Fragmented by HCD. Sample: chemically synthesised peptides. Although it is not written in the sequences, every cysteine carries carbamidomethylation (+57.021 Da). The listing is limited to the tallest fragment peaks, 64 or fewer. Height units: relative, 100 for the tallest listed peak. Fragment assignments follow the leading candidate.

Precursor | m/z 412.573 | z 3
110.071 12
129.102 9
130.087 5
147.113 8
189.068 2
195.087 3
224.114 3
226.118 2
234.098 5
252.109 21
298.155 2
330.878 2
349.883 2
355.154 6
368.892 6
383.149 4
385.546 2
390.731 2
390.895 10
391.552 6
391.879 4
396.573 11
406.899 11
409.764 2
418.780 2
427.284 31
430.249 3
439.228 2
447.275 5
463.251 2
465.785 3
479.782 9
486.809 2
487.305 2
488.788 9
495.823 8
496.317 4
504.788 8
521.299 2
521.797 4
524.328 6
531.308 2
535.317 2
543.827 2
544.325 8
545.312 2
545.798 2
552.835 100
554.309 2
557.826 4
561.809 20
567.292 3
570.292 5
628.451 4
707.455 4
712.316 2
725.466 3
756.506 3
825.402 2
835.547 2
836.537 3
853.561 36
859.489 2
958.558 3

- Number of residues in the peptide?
  The peptide is 11 residues long.

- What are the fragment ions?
  147.113	y1 +K
628.451	y5
756.506	y6 +Q
853.561	y7 +P
427.284	y7^2
330.878	y8^3 +H
524.328	y9^2 +G
349.883	y9^3
552.835	y10^2 +G
368.892	y10^3
189.068	b2 +MG
383.149	b4 +GH
439.228	b8^2
129.102	y1-H2O
130.087	y1-NH3
836.537	y7-NH3
487.305	y8-NH3^2
544.325	y10-NH3^2
355.154	a4
406.899	precursor-NH3^3
195.087	int GH
226.118	int PQ
252.109	int GGH
707.455	int PQLRLV
110.071	immonium H

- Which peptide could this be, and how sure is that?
  MGGHPQLRLVK (0.99)